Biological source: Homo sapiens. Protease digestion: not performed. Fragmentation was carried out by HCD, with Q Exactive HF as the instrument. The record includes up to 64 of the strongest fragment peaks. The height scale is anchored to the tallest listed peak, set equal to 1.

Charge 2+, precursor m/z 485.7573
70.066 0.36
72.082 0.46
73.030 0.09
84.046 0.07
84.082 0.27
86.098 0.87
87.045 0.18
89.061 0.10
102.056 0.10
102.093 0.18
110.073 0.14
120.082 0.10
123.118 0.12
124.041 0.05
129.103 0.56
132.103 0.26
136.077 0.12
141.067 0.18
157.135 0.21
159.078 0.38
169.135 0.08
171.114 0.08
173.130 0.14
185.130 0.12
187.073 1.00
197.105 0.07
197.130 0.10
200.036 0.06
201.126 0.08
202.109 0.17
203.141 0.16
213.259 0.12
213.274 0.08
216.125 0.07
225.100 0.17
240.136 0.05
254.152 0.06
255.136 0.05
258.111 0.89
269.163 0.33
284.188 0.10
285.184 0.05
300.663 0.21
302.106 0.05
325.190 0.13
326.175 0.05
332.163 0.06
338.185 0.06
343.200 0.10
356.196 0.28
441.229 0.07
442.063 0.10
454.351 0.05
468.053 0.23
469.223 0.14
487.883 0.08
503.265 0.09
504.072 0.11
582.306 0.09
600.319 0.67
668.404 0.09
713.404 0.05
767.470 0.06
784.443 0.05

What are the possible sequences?
GEALPFSHL (99%)

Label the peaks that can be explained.
132.103: y(1), 269.163: y(2), 356.196: y(3), 503.265: y(4), 600.319: y(5), 300.663: y(5)++, 713.404: y(6), 784.443: y(7), 187.073: b(2), 258.111: b(3), 338.185: y(3)-H2O, 582.306: y(5)-H2O, 159.078: a(2), 157.135: internal-AL-CO, 185.130: internal-AL, 197.105: internal-SH-CO, 225.100: internal-SH, 332.163: internal-PFS, 469.223: internal-PFSH, 70.066: immonium P, 84.046: immonium E-H2O, 86.098: immonium L/I, 102.056: immonium E, 110.073: immonium H, 120.082: immonium F

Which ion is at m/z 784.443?
The signal at m/z 784.443 is annotated y(7): the last 7 residues (ALPFSHL), charge 1+.

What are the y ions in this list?
y1, y2, y3, y4, y5, y6 and y7.

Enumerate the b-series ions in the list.
b2 and b3.